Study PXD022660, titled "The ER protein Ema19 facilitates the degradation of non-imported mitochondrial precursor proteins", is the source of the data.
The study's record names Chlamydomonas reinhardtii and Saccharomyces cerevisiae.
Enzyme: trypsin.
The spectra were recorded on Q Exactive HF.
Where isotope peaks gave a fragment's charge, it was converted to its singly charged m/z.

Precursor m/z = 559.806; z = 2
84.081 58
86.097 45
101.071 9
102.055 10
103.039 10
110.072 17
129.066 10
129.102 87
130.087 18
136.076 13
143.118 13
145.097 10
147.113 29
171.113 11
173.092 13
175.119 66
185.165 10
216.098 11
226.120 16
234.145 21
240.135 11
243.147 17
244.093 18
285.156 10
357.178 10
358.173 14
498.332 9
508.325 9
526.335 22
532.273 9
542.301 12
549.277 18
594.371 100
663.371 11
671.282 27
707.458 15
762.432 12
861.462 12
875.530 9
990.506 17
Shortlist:
#1 KENIEGTISK (90%)
Modifications: none | Chemical formula: C47H83N13O18 | Explained intensity: 37% | Bonds covered: 4 of 9 | Protein match: Prefoldin subunit 2 (GIM4, P40005) | Protein positions: 76-85 | Measured neutral mass: 1117.597 Da | Stretches of unproven order: N3-I8
Fragment ions: y1 +K at 147.113, y2 +S at 234.145, y8 at 861.462, y9 +E at 990.506, y1-18 at 129.102, y1-17 at 130.087, b2-18 at 240.135, imm. K-17 at 84.081, imm. L/I at 86.097, imm. E at 102.055